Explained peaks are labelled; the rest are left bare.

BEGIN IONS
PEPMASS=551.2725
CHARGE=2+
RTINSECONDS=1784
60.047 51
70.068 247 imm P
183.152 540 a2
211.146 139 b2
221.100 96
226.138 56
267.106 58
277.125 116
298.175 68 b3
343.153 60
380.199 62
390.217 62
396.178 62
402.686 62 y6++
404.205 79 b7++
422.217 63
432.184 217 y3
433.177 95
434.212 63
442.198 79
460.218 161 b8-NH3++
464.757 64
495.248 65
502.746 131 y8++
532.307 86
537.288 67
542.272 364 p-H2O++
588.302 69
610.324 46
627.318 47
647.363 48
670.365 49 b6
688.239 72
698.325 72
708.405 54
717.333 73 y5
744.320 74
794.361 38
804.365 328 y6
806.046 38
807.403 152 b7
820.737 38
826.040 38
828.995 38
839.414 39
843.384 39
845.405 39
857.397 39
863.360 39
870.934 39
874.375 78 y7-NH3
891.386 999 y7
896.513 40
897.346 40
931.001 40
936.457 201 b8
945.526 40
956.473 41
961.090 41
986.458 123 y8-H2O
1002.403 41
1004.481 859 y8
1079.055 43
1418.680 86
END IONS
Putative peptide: PLSSERHEF [99%]
PTMs: none | Theoretical neutral mass: 1100.5251 Da | Error: +4.9 ppm | Explained intensity: 66% | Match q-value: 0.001 | Precursor neutral mass: 1100.530 Da

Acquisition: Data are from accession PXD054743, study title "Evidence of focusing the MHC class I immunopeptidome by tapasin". The sample was prepared from Homo sapiens. Recorded for this sample: strain: LCL 721.220; material: B-lymphoblast cell line; genotype: HLA-B*44:05 with tapasin; extract: MHC class I immunoaffinity purified peptides, acid eluted; fraction: 2. Which protease was used? None; the peptides were measured undigested. Instrument = TripleTOF 5600.